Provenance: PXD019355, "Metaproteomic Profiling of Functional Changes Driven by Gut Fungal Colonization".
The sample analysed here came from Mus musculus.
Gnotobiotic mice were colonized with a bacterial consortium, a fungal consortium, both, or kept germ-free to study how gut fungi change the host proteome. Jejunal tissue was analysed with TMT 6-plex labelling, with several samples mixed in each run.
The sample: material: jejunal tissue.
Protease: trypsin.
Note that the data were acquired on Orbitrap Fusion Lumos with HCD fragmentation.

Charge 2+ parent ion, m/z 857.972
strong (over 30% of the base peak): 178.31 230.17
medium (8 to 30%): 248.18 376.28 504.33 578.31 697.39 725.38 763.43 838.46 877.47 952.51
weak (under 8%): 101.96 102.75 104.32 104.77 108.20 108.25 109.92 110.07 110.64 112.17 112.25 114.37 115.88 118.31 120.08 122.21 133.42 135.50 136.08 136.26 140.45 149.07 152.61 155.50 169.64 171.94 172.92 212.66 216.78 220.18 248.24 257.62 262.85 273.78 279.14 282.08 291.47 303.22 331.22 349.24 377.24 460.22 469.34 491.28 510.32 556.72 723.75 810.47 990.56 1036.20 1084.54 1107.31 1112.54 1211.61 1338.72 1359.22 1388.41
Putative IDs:
- (tmt)-FGGSFLNC(cam)VQK(tmt) (prob. 0.99)
Formula: C72[13C]8H125N17[15N]2O20S
Calculated monoisotopic mass: 1713.9278 Da
Intensity explained: 55%
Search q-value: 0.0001
Organism: Mus musculus
Observed mass: 1713.929 Da
Stretches of unproven order: none
Labelled peaks: immonium F = 120.08, whole tag = 230.17, a1 = 349.24, y1 = 376.28, b1 = 377.24, b3 = 491.28, y2 = 504.33, b4 = 578.31, a5 = 697.39, b5 = 725.38, y4 = 763.43, a6 = 810.47, b6 = 838.46, y5 = 877.47, b7 = 952.51, y6 = 990.56, a8 = 1084.54, b8 = 1112.54, b9 = 1211.61